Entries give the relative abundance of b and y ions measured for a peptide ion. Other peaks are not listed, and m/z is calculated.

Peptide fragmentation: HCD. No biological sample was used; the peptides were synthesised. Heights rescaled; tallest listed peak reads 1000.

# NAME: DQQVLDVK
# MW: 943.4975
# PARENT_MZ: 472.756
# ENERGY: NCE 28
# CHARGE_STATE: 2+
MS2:
m/z 147.113 (I=210) [y1] m/z 244.093 (I=720) [b2] m/z 246.181 (I=810) [y2] m/z 361.208 (I=360) [y3] m/z 372.151 (I=310) [b3]
m/z 415.243 (I=30) [y7 2+] m/z 471.220 (I=150) [b4] m/z 474.292 (I=600) [y4] m/z 573.361 (I=700) [y5] m/z 584.304 (I=30) [b5]
m/z 699.331 (I=20) [b6] m/z 701.419 (I=1000) [y6]
$$$$

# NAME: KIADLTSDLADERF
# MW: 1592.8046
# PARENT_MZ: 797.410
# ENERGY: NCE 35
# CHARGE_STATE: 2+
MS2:
m/z 166.086 (I=21) [y1] m/z 242.186 (I=105) [b2] m/z 313.223 (I=116) [b3] m/z 322.187 (I=179) [y2] m/z 428.250 (I=126) [b4]
m/z 451.230 (I=1000) [y3] m/z 541.334 (I=63) [b5] m/z 566.257 (I=63) [y4] m/z 637.294 (I=84) [y5] m/z 642.382 (I=21) [b6]
m/z 733.362 (I=11) [y13 2+] m/z 750.378 (I=390) [y6] m/z 844.441 (I=42) [b8] m/z 865.405 (I=74) [y7] m/z 952.437 (I=232) [y8]
m/z 957.525 (I=11) [b9] m/z 1053.485 (I=368) [y9] m/z 1143.589 (I=42) [b11] m/z 1166.569 (I=253) [y10] m/z 1281.596 (I=137) [y11]
m/z 1352.633 (I=358) [y12] m/z 1465.717 (I=53) [y13]
$$$$

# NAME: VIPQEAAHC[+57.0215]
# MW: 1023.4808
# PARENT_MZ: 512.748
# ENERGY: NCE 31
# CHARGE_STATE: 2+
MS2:
m/z 179.048 (I=110) [y1] m/z 213.160 (I=110) [b2] m/z 316.107 (I=150) [y2] m/z 387.145 (I=50) [y3] m/z 406.671 (I=1000) [y7 2+]
m/z 458.182 (I=60) [y4] m/z 587.224 (I=200) [y5] m/z 715.283 (I=130) [y6] m/z 812.336 (I=560) [y7]
$$$$

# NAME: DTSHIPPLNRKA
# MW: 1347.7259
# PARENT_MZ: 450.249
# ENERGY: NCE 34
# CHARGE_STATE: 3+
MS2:
m/z 217.082 (I=140) [b2] m/z 218.150 (I=50) [y2] m/z 244.651 (I=20) [y4 2+] m/z 277.632 (I=40) [b5 2+] m/z 326.158 (I=290) [b6 2+]
m/z 349.719 (I=280) [y6 2+] m/z 374.251 (I=80) [y3] m/z 374.685 (I=40) [b7 2+] m/z 398.245 (I=920) [y7 2+] m/z 441.173 (I=740) [b4]
m/z 454.787 (I=60) [y8 2+] m/z 488.294 (I=1000) [y4] m/z 523.317 (I=20) [y9 2+] m/z 554.257 (I=750) [b5] m/z 566.833 (I=30) [y10 2+]
m/z 601.378 (I=550) [y5] m/z 651.310 (I=280) [b6] m/z 698.431 (I=850) [y6] m/z 795.484 (I=730) [y7] m/z 908.568 (I=50) [y8]
$$$$

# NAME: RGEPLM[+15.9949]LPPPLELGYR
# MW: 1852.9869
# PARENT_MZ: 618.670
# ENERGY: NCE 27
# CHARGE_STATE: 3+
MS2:
m/z 277.158 (I=40) [b5 2+] m/z 343.172 (I=30) [b3] m/z 350.676 (I=550) [b6 2+] m/z 395.204 (I=10) [y3] m/z 407.218 (I=120) [b7 2+]
m/z 424.237 (I=60) [y7 2+] m/z 440.225 (I=30) [b4] m/z 455.744 (I=60) [b8 2+] m/z 472.764 (I=250) [y8 2+] m/z 504.271 (I=30) [b9 2+]
m/z 508.288 (I=20) [y4] m/z 521.290 (I=1000) [y9 2+] m/z 553.309 (I=250) [b5] m/z 577.832 (I=30) [y10 2+] m/z 609.339 (I=10) [b11 2+]
m/z 637.330 (I=40) [y5] m/z 700.345 (I=450) [b6] m/z 750.414 (I=30) [y6] m/z 813.429 (I=600) [b7] m/z 847.467 (I=230) [y7]
m/z 910.482 (I=10) [b8] m/z 944.520 (I=450) [y8] m/z 1041.573 (I=590) [y9] m/z 1154.657 (I=50) [y10]
$$$$

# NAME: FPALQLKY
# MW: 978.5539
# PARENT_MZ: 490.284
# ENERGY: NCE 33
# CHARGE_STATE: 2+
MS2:
m/z 182.081 (I=250) [y1] m/z 245.128 (I=160) [b2] m/z 310.176 (I=260) [y2] m/z 316.166 (I=90) [b3] m/z 416.750 (I=1000) [y7 2+]
m/z 423.260 (I=120) [y3] m/z 429.250 (I=30) [b4] m/z 551.319 (I=100) [y4] m/z 557.308 (I=110) [b5] m/z 664.403 (I=250) [y5]
m/z 670.392 (I=40) [b6] m/z 735.440 (I=410) [y6] m/z 798.487 (I=10) [b7] m/z 832.493 (I=280) [y7]
$$$$

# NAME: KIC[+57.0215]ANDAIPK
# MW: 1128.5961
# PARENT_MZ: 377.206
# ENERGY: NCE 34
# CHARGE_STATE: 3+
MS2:
m/z 147.113 (I=270) [y1] m/z 201.612 (I=20) [b3 2+] m/z 242.186 (I=40) [b2] m/z 244.166 (I=1000) [y2] m/z 357.250 (I=130) [y3]
m/z 402.217 (I=160) [b3] m/z 428.287 (I=20) [y4] m/z 473.254 (I=70) [b4] m/z 543.314 (I=30) [y5] m/z 587.297 (I=20) [b5]
m/z 702.324 (I=90) [b6] m/z 773.361 (I=20) [b7]
$$$$

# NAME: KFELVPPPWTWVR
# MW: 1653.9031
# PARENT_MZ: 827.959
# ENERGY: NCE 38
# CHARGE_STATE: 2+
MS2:
m/z 175.119 (I=40) [y1] m/z 276.171 (I=50) [b2] m/z 405.213 (I=50) [b3] m/z 460.267 (I=20) [y3] m/z 471.253 (I=30) [y7 2+]
m/z 518.297 (I=50) [b4] m/z 519.780 (I=10) [y8 2+] m/z 617.366 (I=60) [b5] m/z 844.446 (I=50) [y6] m/z 941.499 (I=100) [y7]
m/z 1038.552 (I=1000) [y8] m/z 1137.620 (I=90) [y9] m/z 1250.704 (I=50) [y10] m/z 1379.747 (I=50) [y11] m/z 1526.815 (I=20) [y12]
$$$$

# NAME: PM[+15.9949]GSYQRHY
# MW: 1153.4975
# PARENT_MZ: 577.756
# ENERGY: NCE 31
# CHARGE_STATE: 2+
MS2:
m/z 182.081 (I=140) [y1] m/z 245.095 (I=410) [b2] m/z 302.117 (I=50) [b3] m/z 319.140 (I=150) [y2] m/z 389.149 (I=60) [b4]
m/z 418.690 (I=60) [b7 2+] m/z 455.712 (I=170) [y7 2+] m/z 475.241 (I=90) [y3] m/z 487.219 (I=430) [b8 2+] m/z 529.230 (I=440) [y8 2+]
m/z 603.300 (I=80) [y4] m/z 766.363 (I=160) [y5] m/z 836.372 (I=90) [b7] m/z 853.395 (I=140) [y6] m/z 910.417 (I=1000) [y7]
m/z 1057.452 (I=200) [y8]
$$$$

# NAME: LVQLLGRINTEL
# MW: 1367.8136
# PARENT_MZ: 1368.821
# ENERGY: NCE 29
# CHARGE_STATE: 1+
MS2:
m/z 341.218 (I=220) [b3] m/z 454.302 (I=200) [b4] m/z 567.386 (I=110) [b5] m/z 780.509 (I=250) [b7] m/z 802.442 (I=60) [y7]
m/z 893.593 (I=40) [b8] m/z 915.526 (I=40) [y8] m/z 1007.636 (I=80) [b9] m/z 1108.684 (I=40) [b10] m/z 1237.726 (I=610) [b11]
m/z 1255.737 (I=1000) [y11]
$$$$

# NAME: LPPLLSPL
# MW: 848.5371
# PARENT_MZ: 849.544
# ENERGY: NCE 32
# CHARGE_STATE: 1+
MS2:
m/z 211.144 (I=530) [b2] m/z 229.155 (I=220) [y2] m/z 308.197 (I=650) [b3] m/z 316.187 (I=130) [y3] m/z 421.281 (I=1000) [b4]
m/z 534.365 (I=670) [b5] m/z 621.397 (I=530) [b6] m/z 639.408 (I=130) [y6] m/z 718.450 (I=90) [b7] m/z 736.460 (I=820) [y7]
$$$$